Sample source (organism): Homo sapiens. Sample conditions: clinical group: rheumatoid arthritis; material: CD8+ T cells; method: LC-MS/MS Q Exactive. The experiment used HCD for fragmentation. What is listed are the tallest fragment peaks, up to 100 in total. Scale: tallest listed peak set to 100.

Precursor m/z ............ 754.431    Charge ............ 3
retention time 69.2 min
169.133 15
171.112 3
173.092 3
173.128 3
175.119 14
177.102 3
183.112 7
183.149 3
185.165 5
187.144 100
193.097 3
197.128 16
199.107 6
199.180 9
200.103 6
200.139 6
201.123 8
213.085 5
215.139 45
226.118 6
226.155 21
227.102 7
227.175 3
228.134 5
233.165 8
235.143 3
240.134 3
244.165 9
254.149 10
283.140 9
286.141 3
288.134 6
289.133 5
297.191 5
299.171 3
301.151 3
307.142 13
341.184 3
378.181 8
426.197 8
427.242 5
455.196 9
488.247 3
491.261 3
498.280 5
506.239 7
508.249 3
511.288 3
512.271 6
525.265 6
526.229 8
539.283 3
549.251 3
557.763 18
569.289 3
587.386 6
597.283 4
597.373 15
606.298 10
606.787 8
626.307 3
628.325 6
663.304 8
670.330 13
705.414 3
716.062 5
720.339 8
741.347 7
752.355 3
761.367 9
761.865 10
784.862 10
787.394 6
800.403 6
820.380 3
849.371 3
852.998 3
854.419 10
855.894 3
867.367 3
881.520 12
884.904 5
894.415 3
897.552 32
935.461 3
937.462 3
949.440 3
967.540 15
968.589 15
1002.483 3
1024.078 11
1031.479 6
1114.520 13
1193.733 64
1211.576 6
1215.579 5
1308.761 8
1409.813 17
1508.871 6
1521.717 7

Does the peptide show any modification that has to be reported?
No, there is none to report.

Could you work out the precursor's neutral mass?
2260.271 Da, found by subtracting 1.00728 from the m/z and multiplying the difference by 3.

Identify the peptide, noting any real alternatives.
TLLGDGPVVTDPKAPNVVVTRL (99%)

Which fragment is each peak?
mz,ion
171.112,internal-LG
173.128,internal-VT-CO
183.112,internal-VT-H2O
187.144,a(2)
197.128,b(2)-H2O
199.180,internal-LL-CO
200.139,internal-KA
201.123,internal-VT
213.085,internal-DP
215.139,b(2)
226.155,internal-PK
227.175,internal-LL
254.149,internal-GPV
283.140,internal-APN
286.141,internal-LGD
297.191,internal-PKA
341.184,internal-DPK
512.271,internal-PVVTD
539.283,b(6)-H2O
587.386,y(5)
597.373,y(11)^2
705.414,y(13)^2
852.998,y(16)^2
881.520,y(17)^2
897.552,y(8)
967.540,y(19)^2
968.589,y(9)
1024.078,y(20)^2
1193.733,y(11)
1308.761,y(12)
1409.813,y(13)
1508.871,y(14)